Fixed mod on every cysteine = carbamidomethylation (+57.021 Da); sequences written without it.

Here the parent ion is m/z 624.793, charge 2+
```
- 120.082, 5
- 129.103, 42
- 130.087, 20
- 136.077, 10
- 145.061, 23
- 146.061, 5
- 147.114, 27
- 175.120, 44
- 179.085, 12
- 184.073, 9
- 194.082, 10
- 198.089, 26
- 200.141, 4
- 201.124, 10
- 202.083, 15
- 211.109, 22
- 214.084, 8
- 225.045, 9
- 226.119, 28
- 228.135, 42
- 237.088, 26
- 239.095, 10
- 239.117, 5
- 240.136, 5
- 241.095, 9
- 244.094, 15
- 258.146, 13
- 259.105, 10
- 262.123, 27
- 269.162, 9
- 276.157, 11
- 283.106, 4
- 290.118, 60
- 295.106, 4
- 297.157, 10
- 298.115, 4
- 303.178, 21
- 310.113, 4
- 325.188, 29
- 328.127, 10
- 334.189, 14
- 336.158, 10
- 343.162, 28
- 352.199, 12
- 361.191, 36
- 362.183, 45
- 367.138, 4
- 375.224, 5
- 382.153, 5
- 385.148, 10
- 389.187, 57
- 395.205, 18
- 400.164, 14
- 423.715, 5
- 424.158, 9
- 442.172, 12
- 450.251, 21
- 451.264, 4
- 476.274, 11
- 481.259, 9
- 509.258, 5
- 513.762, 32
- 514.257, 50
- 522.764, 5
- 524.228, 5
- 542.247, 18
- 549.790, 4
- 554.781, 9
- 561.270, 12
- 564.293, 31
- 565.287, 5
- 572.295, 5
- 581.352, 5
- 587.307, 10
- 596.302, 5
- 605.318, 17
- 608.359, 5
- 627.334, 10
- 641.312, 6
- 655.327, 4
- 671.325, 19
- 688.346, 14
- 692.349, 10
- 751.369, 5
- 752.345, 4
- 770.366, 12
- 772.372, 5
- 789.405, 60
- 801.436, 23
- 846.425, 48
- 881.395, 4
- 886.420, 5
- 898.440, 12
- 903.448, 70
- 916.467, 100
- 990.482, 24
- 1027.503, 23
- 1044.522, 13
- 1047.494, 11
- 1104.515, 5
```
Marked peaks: 903.45 is y8, 789.41 is y6, 846.43 is y7, 175.12 is y1, 564.29 is y4, 990.48 is y9, 145.06 is b2, 450.25 is y3, 303.18 is y2, 395.21 is y6 2+, 202.08 is b3, 442.17 is b7-H2O, 1047.49 is y10, 328.13 is b5-H2O, 692.35 is y5, 259.11 is b4, 385.15 is b6-H2O, 241.10 is b4-H2O, 184.07 is b3-H2O, 423.72 is y7 2+, 772.37 is y6-NH3, 1104.52 is y11, 886.42 is y8-NH3, 120.08 is immonium F
Top candidate: SGGGSGGPQNFQR [99%]
Mods: none | Monoisotopic mass: 1247.5643 Da | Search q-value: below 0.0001 | Order not shown by the fragments: S1-G2

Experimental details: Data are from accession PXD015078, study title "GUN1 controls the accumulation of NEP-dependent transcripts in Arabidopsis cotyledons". The sample was sourced from Arabidopsis thaliana. Digestion was done with trypsin. The instrument used was Q Exactive.